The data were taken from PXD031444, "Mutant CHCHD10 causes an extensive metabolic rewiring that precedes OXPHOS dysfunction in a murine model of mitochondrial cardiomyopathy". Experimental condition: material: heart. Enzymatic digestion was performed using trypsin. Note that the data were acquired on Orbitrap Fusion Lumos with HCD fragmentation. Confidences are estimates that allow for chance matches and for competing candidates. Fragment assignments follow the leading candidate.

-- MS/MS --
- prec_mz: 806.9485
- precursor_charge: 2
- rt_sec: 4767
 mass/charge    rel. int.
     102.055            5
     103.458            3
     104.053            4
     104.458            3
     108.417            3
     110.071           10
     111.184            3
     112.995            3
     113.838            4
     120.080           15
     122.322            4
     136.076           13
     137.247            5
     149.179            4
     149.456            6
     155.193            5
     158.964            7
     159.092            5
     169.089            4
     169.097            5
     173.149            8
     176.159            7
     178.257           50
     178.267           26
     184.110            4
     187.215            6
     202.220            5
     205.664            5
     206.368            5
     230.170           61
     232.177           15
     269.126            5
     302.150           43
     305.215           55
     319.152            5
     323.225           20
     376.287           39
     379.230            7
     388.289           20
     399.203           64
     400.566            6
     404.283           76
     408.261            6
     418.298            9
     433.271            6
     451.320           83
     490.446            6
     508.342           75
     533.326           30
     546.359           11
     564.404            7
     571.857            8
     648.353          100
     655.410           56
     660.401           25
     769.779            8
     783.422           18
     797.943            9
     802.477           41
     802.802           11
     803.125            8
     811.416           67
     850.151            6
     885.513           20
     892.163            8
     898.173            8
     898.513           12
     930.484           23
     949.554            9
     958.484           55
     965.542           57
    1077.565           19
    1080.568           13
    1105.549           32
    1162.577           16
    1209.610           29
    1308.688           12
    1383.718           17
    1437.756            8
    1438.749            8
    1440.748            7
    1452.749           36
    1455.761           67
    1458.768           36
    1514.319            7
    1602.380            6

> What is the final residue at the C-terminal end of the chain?
It is lysine (K).

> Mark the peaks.
y_1 451.320; y_2 508.342; y_3 655.410; y_4 802.477; y_5 965.542; y_6 1080.568; y_7 1209.610; b_1 404.283; b_2 533.326; b_3 648.353; b_4 811.416; b_5 958.484; b_6 1105.549; b_7 1162.577; a_1 376.287; a_4 783.422; a_5 930.484; a_6 1077.565; precursor-H2O^2 797.943; immonium E 102.055; immonium F 120.080; immonium Y 136.076; intact tag 305.215

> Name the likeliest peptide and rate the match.
[TMTpro]-VEDYFFGK[TMTpro]
Est. probability: 99%

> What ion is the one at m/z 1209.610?
What appears at m/z 1209.610 is y_7, namely the last 7 residues (EDYFFGK), charge 1+.

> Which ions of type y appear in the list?
y1, y2, y3, y4, y5, y6 and y7.